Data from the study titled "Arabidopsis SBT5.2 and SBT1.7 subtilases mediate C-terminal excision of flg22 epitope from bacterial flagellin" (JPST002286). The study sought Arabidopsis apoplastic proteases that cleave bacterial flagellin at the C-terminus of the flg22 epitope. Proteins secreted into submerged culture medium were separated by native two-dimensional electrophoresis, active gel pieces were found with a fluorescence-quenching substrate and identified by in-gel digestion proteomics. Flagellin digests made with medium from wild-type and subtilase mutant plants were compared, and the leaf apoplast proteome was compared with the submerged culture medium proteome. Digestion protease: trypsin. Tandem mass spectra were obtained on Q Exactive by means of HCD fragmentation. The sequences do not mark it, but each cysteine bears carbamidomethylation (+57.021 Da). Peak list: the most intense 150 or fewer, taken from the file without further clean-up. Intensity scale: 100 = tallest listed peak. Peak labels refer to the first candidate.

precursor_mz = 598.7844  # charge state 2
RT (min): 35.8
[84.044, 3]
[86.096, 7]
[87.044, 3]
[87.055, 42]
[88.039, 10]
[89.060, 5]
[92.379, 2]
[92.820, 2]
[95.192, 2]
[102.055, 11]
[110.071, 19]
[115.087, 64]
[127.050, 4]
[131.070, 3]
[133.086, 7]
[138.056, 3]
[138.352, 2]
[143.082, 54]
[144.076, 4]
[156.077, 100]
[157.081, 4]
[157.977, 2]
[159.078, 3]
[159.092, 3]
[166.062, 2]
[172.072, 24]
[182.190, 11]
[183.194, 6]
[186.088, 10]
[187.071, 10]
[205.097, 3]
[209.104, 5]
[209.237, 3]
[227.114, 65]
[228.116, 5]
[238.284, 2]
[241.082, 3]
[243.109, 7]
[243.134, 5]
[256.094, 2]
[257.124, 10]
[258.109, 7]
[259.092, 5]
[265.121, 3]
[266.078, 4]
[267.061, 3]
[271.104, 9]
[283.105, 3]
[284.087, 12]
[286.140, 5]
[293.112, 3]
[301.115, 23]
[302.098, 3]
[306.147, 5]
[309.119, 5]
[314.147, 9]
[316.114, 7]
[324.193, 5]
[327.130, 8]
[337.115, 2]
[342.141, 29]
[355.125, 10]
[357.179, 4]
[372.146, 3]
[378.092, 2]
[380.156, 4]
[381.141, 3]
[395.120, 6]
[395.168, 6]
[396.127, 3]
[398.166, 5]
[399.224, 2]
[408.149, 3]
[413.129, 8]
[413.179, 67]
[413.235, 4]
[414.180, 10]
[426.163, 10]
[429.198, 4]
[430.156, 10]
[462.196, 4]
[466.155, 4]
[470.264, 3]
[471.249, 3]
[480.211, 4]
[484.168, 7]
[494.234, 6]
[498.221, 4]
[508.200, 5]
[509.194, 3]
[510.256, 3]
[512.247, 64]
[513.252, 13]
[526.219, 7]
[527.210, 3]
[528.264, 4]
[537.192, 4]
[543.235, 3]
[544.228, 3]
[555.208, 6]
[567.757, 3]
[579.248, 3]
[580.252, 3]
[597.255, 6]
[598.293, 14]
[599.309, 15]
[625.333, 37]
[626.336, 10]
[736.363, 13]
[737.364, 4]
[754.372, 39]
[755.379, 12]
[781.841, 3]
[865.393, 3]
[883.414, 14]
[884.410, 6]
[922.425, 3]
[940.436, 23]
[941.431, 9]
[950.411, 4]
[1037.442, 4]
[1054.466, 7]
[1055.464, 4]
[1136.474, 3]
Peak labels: none made
Peptide call: no confident match